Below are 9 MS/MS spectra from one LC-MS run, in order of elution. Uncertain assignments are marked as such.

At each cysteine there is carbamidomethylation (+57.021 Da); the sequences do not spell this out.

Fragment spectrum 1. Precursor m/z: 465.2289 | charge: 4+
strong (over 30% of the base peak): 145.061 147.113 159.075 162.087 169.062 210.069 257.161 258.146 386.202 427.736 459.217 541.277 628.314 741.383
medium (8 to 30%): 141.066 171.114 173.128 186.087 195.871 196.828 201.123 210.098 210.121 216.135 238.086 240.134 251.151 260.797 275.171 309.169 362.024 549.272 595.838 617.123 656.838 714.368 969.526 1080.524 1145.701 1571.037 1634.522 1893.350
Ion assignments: internal SA-H2O at 141.066; b2+ at 145.061; y1+ at 147.113; internal SA at 159.075; internal LS-CO at 173.128; internal GQ at 186.087; internal LS at 201.123; internal SK at 216.135; y2-H2O+ at 257.161; y2-NH3+ at 258.146; y2+ at 275.171; y3-H2O+ at 386.202; y7++ at 427.736; internal DSKQ at 459.217; y4+ at 541.277; y5+ at 628.314; y11++ at 656.838; y12++ at 714.368; y6+ at 741.383; y9-NH3+ at 1080.524
Ranking:
1) SGQSADSKQDLLSHEQK (prob. 99%)

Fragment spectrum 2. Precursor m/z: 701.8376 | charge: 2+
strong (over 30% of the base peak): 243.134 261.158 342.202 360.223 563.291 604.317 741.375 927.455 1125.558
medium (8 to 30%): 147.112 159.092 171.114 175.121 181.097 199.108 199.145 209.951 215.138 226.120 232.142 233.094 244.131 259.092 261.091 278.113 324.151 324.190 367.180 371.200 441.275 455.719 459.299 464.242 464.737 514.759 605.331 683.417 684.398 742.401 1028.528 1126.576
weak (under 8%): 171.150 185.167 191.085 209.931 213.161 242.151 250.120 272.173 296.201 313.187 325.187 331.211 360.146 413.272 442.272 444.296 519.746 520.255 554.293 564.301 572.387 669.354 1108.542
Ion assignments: W immonium at 159.092; y1+ at 175.121; y2+ at 232.142; a2+ at 250.120; b2-NH3+ at 261.091; b2+ at 278.113; y3+ at 331.211; y6++ at 371.200; y4+ at 444.296; y7-NH3++ at 455.719; y7++ at 464.242; y8++ at 514.759; y9-H2O++ at 554.293; y9++ at 563.291; y5+ at 604.317; y6+ at 741.375; y7+ at 927.455; y8+ at 1028.528; y9-NH3+ at 1108.542; y9+ at 1125.558
Ranking:
1) YNPTWHCIVGR (prob. 99%)

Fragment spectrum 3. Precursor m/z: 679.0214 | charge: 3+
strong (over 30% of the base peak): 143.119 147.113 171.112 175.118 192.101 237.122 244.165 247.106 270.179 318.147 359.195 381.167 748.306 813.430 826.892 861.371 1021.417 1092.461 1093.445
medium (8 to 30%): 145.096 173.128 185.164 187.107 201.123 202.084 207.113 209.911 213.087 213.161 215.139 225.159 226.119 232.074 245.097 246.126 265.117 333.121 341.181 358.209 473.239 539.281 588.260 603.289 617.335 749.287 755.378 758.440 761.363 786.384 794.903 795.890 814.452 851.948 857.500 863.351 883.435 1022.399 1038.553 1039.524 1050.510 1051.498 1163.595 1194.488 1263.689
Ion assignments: a2+ at 143.119; y1+ at 147.113; b2+ at 171.112; b3+ at 270.179; y3-H2O+ at 341.181; y3+ at 359.195; y5-CH4SO+ at 539.281; y14++ at 761.363; y15++ at 826.892; y16++ at 883.435
Ranking:
1) AVVLMSHLGRPDGVPM(+15.99)PDK (prob. 65%)
2) AVVLM(+15.99)SHLGRPDGVPMPDK (prob. 25%)

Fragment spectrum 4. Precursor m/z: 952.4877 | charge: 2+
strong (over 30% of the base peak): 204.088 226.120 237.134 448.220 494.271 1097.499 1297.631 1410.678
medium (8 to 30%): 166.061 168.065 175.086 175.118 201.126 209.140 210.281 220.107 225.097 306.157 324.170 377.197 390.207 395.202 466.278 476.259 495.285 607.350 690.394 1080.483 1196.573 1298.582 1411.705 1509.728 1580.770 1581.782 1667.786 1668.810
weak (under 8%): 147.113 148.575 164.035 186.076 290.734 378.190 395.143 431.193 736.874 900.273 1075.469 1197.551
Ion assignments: y1+ at 175.118; a2+ at 209.140; internal HS at 225.097; b2+ at 237.134; b3-H2O+ at 306.157; b3+ at 324.170; b4-H2O+ at 377.197; y3+ at 390.207; b4+ at 395.202; a5+ at 466.278; b5-H2O+ at 476.259; b5+ at 494.271; b6+ at 607.350; b7-H2O+ at 690.394; y9-NH3+ at 1080.483; y9+ at 1097.499; y10+ at 1196.573; y11+ at 1297.631; y12+ at 1410.678
Ranking:
1) VHSAVITVPAYFNDSQR (prob. 99%)

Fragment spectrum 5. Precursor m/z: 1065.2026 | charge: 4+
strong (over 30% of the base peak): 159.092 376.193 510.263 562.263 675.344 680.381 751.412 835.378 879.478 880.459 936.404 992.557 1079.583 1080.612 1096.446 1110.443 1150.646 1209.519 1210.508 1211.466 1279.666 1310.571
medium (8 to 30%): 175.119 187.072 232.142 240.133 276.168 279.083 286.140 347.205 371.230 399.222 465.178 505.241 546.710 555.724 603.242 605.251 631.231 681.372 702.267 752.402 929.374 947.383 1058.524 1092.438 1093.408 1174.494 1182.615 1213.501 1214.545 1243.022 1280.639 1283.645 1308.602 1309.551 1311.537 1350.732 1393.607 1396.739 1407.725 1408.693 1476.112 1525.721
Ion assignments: W immonium at 159.092; y1+ at 175.119; internal GE at 187.072; y2+ at 232.142; internal M(+15.99)M at 279.083; internal VGE at 286.140; y4+ at 376.193; b9-H2O++ at 465.178; y5+ at 505.241; b10-H2O++ at 546.710; b10++ at 555.724; y6+ at 562.263; b11++ at 605.251; b5+ at 631.231; y7+ at 675.344; b6+ at 702.267; y8+ at 835.378; b9-H2O+ at 929.374; y9+ at 936.404; b9+ at 947.383; b10-H2O+ at 1092.438; y10+ at 1096.446; b10+ at 1110.443; y20++ at 1174.494; b11+ at 1209.519; y11+ at 1211.466; y12+ at 1310.571
Ranking:
1) CFDHAAGTSYVVGETWEKPYQGWM(+15.99)MVDCTCLGEGSGR (prob. 45%)
2) CFDHAAGTSYVVGETWEKPYQGWMM(+15.99)VDCTCLGEGSGR (prob. 40%)

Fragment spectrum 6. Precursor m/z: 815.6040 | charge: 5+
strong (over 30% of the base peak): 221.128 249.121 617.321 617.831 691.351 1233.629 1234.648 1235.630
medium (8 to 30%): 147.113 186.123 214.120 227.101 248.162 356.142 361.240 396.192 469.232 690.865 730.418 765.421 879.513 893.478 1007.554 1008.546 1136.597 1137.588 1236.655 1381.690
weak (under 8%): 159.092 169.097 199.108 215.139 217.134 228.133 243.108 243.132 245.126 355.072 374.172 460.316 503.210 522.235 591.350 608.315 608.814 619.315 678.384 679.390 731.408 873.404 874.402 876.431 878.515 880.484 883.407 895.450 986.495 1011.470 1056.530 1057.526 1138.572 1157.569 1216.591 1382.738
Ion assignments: y1+ at 147.113; a2+ at 186.123; b2+ at 214.120; y5+ at 617.321; y11-H2O++ at 691.351; y6+ at 730.418; y7-NH3+ at 876.431; y7+ at 893.478; y8+ at 1056.530; y8+ M+1 at 1057.526; y9+ at 1157.569; y11-H2O+ at 1381.690
Ranking:
1) NVNQSLLELHALASDKGDPHLCDFLETYYLNEQVK (prob. 60%)
Probably mixed in: TFFPEEISSMVLTK, 2+, precursor 814.91. Ions: y2+ at 248.162; b2+ at 249.121; b3+ at 396.192; y4+ at 460.316; y5+ at 591.350; y6+ at 678.384; y7+ at 765.421

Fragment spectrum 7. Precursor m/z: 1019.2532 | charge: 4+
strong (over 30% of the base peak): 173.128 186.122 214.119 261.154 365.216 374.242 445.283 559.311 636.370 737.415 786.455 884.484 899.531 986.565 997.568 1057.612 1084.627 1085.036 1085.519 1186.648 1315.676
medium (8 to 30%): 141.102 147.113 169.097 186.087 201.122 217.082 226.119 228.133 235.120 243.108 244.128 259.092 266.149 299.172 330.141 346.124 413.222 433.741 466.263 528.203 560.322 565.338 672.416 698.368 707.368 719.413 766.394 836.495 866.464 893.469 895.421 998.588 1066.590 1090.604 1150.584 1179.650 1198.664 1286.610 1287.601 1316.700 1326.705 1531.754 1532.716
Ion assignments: y1+ at 147.113; a2+ at 186.122; b2+ at 214.119; y3+ at 374.242; y7+ at 893.469; y17++ at 1085.036; y10+ at 1286.610; b12-NH3+ at 1315.676
Ranking:
1) NVNQSLLELHALASDKGDPHLCDFLETYYLNEQVK (prob. 60%)
Probably mixed in: TVPPAVTGITFLSGGQSEEEASINLNAINK, 3+, precursor 1019.86. Ions: b2+ at 201.122; y2+ at 261.154; b5+ at 466.263; b6+ at 565.338; y8+ at 899.531; y9+ at 986.565; y11+ at 1186.648; y14+ at 1531.754

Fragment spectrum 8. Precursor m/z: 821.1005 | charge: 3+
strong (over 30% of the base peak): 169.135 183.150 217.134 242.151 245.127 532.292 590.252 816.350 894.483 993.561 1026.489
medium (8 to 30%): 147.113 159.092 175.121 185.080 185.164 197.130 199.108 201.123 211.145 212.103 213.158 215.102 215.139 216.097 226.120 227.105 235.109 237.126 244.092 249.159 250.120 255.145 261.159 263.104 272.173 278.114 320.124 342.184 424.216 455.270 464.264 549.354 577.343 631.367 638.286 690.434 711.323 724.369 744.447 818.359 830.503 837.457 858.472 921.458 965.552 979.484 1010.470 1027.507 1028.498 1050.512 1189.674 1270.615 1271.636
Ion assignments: y1+ at 175.121; y2-NH3+ at 255.145; y2+ at 272.173; y4+ at 532.292; y5+ at 631.367; y6+ at 744.447
Ranking:
1) FEGPLNVDLIEFQTNLVPYPR (prob. 90%)

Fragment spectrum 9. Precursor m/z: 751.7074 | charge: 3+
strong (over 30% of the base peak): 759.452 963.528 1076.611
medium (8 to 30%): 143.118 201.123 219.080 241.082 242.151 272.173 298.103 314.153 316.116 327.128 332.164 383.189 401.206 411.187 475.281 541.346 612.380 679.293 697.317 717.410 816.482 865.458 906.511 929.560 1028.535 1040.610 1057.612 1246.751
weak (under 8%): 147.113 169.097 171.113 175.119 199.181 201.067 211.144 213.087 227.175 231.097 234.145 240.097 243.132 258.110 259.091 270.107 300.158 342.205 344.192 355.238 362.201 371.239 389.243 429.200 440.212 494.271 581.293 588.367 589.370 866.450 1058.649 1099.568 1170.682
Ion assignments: y1+ at 147.113; b2-H2O+ at 240.097; b2-NH3+ at 241.082; b2+ at 258.110; y3+ at 389.243; b6+ at 697.317; y7+ at 865.458; y8+ at 1028.535; y9+ at 1099.568
Ranking:
1) EQPDNIPAFAAAYFESLLEK (prob. 90%)

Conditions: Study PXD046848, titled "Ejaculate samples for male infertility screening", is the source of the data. Origin (species): Homo sapiens. The study compares the proteome of whole ejaculate with the proteomes of seminal plasma and spermatozoa separated from the same ejaculate. The aim is to judge whether ejaculate can serve as a simple specimen for protein markers of male fertility. Semen came from three healthy normozoospermic fertile donors; each fraction was measured by label-free shotgun proteomics with technical replicate injections. Sample details: material: whole ejaculate; clinical group: healthy normozoospermic fertile. The proteins had been digested by trypsin. The mass spectrometer used for acquisition was Q Exactive HF.